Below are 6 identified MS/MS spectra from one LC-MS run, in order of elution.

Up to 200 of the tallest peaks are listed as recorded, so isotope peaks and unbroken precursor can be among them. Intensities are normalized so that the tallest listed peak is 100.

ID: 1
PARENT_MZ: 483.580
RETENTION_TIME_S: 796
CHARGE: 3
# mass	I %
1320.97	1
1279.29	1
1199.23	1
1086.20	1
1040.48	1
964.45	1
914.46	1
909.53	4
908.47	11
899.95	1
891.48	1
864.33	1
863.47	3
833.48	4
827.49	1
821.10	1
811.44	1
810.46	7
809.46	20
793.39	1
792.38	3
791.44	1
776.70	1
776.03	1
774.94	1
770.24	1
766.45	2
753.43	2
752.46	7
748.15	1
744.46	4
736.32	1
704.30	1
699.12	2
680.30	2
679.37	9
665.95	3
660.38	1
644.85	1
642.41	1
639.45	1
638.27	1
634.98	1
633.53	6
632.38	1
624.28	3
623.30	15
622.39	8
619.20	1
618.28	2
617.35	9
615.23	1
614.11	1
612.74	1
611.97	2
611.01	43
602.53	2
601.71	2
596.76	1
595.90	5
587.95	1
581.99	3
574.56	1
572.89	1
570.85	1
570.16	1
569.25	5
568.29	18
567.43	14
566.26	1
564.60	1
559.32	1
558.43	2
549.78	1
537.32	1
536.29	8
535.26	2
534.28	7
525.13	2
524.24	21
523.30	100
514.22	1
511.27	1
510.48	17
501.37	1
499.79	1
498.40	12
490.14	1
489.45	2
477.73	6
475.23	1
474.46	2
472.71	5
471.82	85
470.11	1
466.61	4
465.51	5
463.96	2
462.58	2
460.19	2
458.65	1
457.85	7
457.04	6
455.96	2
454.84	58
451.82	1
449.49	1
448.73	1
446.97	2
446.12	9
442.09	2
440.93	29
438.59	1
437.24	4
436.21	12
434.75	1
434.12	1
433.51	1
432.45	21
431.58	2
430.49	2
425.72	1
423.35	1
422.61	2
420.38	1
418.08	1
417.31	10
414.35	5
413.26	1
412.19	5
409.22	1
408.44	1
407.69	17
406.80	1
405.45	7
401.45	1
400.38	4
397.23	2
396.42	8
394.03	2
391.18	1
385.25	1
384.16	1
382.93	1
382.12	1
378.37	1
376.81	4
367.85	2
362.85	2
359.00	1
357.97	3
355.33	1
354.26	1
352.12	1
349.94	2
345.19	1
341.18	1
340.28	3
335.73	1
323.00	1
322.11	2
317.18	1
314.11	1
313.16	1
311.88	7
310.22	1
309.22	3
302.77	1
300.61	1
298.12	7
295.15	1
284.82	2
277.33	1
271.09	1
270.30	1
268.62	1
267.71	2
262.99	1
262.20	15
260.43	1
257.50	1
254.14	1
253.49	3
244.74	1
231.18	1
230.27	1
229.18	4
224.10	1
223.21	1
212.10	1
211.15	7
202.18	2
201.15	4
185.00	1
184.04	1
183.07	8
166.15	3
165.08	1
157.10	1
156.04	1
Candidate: EVSNRPSGVSNRF (prob. 99%)
Matched peaks: y1 166.15; a2 201.15; b2-H2O 211.15; b2 229.18; y4(2+) 262.20; b3-H2O 298.12; y6(2+) 340.28; y11(3+) 407.69; b4-H2O 412.19; b4-H2O+i 413.26; b8(2+) 414.35; y8(2+) 432.45; y3 436.21; y3+i 437.24; y12(3+) 440.93; b9-H2O(2+) 454.84; b9(2+) 463.96; b10-H2O(2+) 498.40; y9(2+) 510.48; y4 523.30; y4+i 524.24; y10(2+) 567.43; b5-H2O 568.29; y11(2+) 611.01; y5 622.39; y6 679.37; y6+i 680.30; b8-H2O 809.46; b8-H2O+i 810.46; y8 863.47; y8+i 864.33; b9-H2O 908.47; b9-H2O+i 909.53

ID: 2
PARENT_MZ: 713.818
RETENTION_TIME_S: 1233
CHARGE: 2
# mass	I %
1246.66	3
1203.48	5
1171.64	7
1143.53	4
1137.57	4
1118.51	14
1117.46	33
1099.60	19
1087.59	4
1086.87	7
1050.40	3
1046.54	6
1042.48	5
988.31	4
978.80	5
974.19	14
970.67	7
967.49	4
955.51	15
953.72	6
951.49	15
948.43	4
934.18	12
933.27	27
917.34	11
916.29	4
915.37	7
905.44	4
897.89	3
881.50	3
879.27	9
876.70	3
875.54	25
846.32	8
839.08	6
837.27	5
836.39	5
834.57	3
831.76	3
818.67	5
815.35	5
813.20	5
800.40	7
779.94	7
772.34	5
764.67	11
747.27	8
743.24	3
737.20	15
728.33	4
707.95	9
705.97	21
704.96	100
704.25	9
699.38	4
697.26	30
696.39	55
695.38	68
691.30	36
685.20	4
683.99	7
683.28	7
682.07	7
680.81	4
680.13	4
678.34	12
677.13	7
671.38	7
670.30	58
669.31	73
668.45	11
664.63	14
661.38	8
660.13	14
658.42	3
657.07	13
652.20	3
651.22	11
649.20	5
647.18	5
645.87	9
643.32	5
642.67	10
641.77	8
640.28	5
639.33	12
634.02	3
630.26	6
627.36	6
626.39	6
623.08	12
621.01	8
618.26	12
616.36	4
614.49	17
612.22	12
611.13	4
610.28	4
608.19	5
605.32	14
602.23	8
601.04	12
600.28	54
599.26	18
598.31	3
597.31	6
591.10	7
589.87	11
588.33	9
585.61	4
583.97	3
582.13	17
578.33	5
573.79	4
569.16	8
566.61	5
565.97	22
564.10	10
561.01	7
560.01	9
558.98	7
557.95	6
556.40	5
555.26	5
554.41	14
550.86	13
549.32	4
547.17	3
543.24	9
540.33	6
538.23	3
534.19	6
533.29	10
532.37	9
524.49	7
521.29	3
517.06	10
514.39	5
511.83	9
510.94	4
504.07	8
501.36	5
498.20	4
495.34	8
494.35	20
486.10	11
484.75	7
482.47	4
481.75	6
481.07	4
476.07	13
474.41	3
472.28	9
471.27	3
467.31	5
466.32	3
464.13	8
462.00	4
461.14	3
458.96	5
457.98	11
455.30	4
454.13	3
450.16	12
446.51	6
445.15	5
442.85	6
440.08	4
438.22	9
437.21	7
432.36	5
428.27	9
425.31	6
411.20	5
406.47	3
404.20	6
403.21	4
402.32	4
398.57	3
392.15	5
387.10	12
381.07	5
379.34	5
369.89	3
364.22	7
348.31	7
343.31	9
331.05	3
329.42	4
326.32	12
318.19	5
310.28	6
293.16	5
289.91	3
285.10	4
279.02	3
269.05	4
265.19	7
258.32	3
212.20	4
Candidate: EC[+57.0215]ADDRADLAKY (prob. 99%)
Matched peaks: y2 310.28; b4 476.07; y4 494.35; y4+i 495.34; prec-H2O(2+) 704.96; b6 747.27; b8-H2O 915.37; b8 933.27; b8+i 934.18; y8 951.49; b10 1117.46; b10+i 1118.51; y10 1137.57

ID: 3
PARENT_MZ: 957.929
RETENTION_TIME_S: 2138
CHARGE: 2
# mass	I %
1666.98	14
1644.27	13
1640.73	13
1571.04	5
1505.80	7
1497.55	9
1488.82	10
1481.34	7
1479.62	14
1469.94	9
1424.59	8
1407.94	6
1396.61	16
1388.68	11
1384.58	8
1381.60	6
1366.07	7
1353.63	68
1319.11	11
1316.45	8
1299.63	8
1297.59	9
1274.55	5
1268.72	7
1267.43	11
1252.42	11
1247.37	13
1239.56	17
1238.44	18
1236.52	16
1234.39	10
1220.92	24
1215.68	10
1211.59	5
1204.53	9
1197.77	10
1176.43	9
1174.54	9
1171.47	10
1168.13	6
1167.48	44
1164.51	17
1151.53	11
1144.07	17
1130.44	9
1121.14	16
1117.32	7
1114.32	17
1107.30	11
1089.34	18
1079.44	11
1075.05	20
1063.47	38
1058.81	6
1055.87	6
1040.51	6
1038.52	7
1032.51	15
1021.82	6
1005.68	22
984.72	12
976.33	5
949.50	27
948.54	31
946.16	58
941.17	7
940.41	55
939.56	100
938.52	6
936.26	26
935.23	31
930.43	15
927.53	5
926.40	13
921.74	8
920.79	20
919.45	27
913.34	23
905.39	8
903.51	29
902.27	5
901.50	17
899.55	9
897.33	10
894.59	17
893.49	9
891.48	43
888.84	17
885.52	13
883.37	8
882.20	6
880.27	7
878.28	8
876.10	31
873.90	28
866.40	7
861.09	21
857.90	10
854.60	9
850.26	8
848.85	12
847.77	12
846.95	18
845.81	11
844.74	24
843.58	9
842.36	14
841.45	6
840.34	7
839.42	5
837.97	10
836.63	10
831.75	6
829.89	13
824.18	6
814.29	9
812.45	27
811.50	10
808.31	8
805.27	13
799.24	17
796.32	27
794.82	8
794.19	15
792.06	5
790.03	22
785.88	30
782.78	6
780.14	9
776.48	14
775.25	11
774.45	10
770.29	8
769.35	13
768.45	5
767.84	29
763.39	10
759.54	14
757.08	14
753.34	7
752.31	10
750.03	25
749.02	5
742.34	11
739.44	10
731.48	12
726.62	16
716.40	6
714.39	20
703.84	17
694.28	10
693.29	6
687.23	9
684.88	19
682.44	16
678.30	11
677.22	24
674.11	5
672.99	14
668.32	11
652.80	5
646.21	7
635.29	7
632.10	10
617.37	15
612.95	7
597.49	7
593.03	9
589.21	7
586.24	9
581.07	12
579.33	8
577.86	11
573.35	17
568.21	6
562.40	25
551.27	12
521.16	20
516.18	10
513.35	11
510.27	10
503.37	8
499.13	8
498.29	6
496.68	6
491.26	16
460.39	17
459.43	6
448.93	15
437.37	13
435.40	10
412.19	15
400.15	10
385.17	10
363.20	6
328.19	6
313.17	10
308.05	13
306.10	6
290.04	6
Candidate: KAAFTEC[+57.0215]C[+57.0215]QAADKAAC[+57.0215]L (prob. 99%)
Matched peaks: y3 363.20; a5 491.26; y5 562.40; y6 677.22; y6+i 678.30; b7 808.31; prec-H2O(2+) 948.54; b9-NH3 1079.44; b10 1167.48; b11 1238.44; b11+i 1239.56; y11 1267.43; b12 1353.63; y12 1396.61; y13 1497.55

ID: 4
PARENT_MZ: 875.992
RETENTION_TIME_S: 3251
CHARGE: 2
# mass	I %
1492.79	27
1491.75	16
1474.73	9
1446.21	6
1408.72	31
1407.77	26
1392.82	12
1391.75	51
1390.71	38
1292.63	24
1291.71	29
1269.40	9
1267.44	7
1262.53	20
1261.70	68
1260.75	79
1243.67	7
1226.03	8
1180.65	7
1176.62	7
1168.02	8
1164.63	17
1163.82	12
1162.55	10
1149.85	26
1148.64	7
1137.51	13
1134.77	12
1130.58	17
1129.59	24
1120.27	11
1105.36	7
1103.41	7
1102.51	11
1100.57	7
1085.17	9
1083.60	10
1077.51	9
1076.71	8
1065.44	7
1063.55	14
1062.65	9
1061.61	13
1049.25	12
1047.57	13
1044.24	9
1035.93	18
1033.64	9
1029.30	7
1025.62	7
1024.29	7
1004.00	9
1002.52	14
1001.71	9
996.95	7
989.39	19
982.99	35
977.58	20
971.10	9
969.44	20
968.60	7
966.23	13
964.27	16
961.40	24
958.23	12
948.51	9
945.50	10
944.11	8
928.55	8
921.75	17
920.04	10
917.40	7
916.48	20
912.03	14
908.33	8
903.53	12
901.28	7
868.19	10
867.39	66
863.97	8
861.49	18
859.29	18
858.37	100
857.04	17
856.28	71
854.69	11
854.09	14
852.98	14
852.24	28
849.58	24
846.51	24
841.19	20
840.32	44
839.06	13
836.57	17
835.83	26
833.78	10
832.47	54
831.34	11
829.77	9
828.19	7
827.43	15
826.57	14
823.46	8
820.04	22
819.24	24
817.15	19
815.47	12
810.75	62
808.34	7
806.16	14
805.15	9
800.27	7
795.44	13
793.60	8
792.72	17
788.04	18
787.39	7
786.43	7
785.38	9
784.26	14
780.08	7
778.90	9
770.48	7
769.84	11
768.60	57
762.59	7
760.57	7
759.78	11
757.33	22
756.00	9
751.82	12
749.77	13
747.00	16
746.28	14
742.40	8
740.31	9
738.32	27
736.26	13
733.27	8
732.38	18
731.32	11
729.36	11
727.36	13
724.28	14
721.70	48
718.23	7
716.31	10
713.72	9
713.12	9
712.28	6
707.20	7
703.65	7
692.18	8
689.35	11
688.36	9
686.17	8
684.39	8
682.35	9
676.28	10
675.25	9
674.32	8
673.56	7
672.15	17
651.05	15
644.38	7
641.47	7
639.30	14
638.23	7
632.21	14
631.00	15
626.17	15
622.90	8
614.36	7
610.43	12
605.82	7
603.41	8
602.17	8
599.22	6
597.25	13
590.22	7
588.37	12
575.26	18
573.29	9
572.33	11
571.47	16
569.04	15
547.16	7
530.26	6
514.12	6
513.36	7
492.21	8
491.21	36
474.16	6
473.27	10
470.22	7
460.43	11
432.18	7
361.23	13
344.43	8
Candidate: SQKFPKAEFVEVTKL (prob. 99%)
Matched peaks: y3 361.23; y4 460.43; b4-H2O 473.27; b4 491.21; b4+i 492.21; b5 588.37; y6 or a6 688.36; y13(2+) 768.60; b7-NH3 770.48; y14(2+) 832.47; prec-H2O(2+) 867.39; b8 916.48; b8+i 917.40; b9 1063.55; b10 1162.55; y11-NH3 1243.67; y11 1260.75; y11+i 1261.70; b11 1291.71; b11+i 1292.63; b12 1390.71; y12 1407.77; b13-NH3 1474.73; b13 1491.75

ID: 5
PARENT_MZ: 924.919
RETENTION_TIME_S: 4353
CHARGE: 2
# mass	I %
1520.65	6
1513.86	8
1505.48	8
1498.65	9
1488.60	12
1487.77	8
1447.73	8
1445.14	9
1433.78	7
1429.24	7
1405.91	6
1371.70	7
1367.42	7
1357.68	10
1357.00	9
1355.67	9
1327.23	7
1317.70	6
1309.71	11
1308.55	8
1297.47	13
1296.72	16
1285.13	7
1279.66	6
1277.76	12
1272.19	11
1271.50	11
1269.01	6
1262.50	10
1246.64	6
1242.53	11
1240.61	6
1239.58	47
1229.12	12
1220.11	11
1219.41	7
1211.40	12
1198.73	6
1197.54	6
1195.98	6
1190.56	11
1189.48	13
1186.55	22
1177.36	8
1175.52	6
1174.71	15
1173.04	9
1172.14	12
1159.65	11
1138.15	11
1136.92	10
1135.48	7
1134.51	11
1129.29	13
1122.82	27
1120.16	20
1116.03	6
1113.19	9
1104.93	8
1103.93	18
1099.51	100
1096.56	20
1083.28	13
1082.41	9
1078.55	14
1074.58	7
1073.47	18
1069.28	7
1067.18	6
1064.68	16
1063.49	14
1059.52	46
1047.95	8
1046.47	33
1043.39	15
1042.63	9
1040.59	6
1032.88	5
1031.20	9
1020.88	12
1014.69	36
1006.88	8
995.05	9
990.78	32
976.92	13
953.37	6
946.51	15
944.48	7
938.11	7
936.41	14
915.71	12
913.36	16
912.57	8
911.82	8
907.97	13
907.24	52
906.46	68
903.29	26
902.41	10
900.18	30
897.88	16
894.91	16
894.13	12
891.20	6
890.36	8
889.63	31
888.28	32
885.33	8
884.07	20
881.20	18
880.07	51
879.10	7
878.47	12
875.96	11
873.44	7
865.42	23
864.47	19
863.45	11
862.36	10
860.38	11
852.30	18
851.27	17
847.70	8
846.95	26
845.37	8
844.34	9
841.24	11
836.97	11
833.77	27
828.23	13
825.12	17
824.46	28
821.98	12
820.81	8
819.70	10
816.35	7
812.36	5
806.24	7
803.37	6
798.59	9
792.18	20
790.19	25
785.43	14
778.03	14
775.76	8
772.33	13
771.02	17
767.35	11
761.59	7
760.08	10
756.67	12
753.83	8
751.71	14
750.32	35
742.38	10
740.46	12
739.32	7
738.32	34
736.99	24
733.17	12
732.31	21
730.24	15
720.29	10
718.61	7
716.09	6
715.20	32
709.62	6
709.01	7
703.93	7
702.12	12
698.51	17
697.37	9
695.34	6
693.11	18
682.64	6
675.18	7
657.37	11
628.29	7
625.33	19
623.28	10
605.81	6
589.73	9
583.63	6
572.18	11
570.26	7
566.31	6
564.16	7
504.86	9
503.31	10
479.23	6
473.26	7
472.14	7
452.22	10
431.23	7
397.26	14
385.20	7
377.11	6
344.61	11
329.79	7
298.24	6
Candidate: NYKNTEPVLDSDGSYF (prob. 90%)
Matched peaks: y4 473.26; y5-H2O 570.26; y6 675.18; b6-H2O 732.31; b6-H2O+i 733.17; b6 750.32; y7 790.19; y8-H2O 885.33; y8 903.29; b8 946.51; b9 1059.52; y10 1099.51; b14 1520.65

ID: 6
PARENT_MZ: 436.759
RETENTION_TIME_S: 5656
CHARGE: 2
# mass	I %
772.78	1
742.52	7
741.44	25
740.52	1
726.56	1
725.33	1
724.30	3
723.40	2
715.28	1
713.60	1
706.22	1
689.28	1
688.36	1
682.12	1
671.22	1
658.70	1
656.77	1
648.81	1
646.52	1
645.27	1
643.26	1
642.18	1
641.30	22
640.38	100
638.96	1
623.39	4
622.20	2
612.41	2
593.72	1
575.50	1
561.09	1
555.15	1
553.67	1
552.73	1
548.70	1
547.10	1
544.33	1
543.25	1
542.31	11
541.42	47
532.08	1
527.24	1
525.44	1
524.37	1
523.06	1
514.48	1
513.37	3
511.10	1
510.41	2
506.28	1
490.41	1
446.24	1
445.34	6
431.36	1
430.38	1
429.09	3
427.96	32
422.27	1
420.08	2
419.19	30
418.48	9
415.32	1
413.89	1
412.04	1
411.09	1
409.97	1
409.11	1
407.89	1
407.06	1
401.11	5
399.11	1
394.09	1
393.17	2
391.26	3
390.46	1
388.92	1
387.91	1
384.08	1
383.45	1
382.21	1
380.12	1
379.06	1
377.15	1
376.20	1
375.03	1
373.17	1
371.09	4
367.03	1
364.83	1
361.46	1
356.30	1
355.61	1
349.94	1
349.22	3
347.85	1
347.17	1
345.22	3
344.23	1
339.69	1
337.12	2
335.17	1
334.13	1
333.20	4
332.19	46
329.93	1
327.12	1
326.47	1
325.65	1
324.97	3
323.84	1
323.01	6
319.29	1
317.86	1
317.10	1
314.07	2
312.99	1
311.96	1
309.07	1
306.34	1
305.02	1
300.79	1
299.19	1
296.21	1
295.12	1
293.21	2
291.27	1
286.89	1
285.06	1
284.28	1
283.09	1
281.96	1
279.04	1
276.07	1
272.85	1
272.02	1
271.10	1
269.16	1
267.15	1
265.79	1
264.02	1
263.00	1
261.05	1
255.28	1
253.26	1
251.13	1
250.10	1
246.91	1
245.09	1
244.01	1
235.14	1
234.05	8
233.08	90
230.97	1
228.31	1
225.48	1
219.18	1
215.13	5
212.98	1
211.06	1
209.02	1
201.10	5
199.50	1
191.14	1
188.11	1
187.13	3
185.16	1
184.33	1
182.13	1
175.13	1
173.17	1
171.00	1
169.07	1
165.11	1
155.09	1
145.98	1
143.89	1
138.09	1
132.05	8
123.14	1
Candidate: ALNELVTL (prob. 95%)
Matched peaks: y1 132.05; y2-H2O 215.13; y2 233.08; y3 332.19; prec-H2O(2+) 427.96; y4 445.34; y4+i 446.24; a5 513.37; b5 541.42; b5+i 542.31; b6-NH3 623.39; b6 640.38; b6+i 641.30; b7-H2O 723.40; b7-NH3 724.30; b7-NH3+i 725.33; b7 741.44; b7+i 742.52

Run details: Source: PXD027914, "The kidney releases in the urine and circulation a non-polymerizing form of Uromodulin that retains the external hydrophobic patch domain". The material is from Homo sapiens. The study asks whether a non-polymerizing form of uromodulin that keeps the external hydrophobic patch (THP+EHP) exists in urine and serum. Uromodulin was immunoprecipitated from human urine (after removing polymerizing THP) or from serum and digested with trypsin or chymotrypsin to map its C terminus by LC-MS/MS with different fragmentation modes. Recorded for this sample: method: Orbitrap Fusion Lumos, chymotrypsin digest, CID. The digestion used chymotrypsin. Fragmentation type: CID. MS2 resolution: low (0.5 m/z tolerance).